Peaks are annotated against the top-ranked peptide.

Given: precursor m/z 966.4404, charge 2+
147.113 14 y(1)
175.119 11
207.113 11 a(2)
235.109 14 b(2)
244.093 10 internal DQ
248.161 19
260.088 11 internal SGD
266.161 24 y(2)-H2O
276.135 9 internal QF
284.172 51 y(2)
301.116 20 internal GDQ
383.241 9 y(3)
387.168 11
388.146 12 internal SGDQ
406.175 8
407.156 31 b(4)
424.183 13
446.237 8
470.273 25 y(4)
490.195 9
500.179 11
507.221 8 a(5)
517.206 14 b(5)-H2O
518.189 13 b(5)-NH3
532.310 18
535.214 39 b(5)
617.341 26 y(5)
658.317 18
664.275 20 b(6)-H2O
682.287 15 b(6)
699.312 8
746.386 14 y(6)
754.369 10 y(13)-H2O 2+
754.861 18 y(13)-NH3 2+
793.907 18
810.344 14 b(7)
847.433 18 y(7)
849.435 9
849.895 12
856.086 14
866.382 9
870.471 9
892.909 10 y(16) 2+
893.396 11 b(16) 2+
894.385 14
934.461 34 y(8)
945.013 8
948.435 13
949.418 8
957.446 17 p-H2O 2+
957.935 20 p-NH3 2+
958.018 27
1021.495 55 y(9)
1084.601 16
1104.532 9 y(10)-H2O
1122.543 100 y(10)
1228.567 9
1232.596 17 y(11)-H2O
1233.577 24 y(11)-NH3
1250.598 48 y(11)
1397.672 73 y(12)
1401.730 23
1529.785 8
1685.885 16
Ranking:
1) FSGDQFQTSSTEFSVHK 99%
Calculated monoisotopic mass: 1930.8697 Da; Precursor error: -1.8 ppm; Share of listed intensity explained: 72%; Measured neutral mass: 1930.866 Da

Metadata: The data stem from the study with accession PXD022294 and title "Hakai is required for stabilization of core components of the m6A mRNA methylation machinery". Species: Drosophila melanogaster. Sample details: strain: S2R+; material: cells; genotype: control knockdown (lacZ dsRNA). Enzyme used for proteolysis: trypsin. The mass spectrometer used was Q Exactive Plus, with HCD as the fragmentation method.